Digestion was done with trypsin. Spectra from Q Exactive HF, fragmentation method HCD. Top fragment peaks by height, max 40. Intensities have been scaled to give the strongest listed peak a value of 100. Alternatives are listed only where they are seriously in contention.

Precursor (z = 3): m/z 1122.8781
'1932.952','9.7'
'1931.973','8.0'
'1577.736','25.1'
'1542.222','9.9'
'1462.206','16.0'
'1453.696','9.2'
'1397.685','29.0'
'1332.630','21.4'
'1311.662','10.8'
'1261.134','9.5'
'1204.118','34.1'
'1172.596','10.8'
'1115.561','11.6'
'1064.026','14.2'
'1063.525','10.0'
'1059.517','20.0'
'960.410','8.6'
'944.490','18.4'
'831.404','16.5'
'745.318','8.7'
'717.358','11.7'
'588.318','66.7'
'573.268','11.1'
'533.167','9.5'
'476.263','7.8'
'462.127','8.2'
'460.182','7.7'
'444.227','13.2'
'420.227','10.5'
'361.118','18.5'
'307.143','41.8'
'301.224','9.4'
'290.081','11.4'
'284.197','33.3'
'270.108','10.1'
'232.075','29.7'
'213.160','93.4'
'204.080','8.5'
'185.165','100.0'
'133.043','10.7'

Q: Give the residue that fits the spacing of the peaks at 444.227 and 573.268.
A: The gap is 129.041, which matches glutamate (E), residue mass 129.043.

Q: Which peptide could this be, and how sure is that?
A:
1. IVAC(+57.02)EGDTNPALGHPIEFIC(+57.02)LDLNEPAIC(+57.02)K: secure

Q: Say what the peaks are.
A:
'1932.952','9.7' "n/a"
'1931.973','8.0' "y16+"
'1577.736','25.1' "y28++"
'1542.222','9.9' "y27++"
'1462.206','16.0' "y26++"
'1453.696','9.2' "y26-NH3++"
'1397.685','29.0' "y25++"
'1332.630','21.4' "y11+"
'1311.662','10.8' "y23++"
'1261.134','9.5' "y22++"
'1204.118','34.1' "y21++"
'1172.596','10.8' "y10+"
'1115.561','11.6' "n/a"
'1064.026','14.2' "y18++ iso1"
'1063.525','10.0' "y18++"
'1059.517','20.0' "y9+"
'960.410','8.6' "b9+"
'944.490','18.4' "y8+"
'831.404','16.5' "y7+"
'745.318','8.7' "b7+"
'717.358','11.7' "y6+"
'588.318','66.7' "y5+"
'573.268','11.1' "b5+"
'533.167','9.5' "n/a"
'476.263','7.8' "int. PALGH"
'462.127','8.2' "int. C(+57.02)EGD"
'460.182','7.7' "n/a"
'444.227','13.2' "b4+"
'420.227','10.5' "y3+"
'361.118','18.5' "int. AC(+57.02)E"
'307.143','41.8' "y2+"
'301.224','9.4' "n/a"
'290.081','11.4' "int. C(+57.02)E"
'284.197','33.3' "b3+"
'270.108','10.1' "n/a"
'232.075','29.7' "int. AC(+57.02)"
'213.160','93.4' "b2+"
'204.080','8.5' "int. AC(+57.02)-CO"
'185.165','100.0' "a2+"
'133.043','10.7' "immonium C(cam)"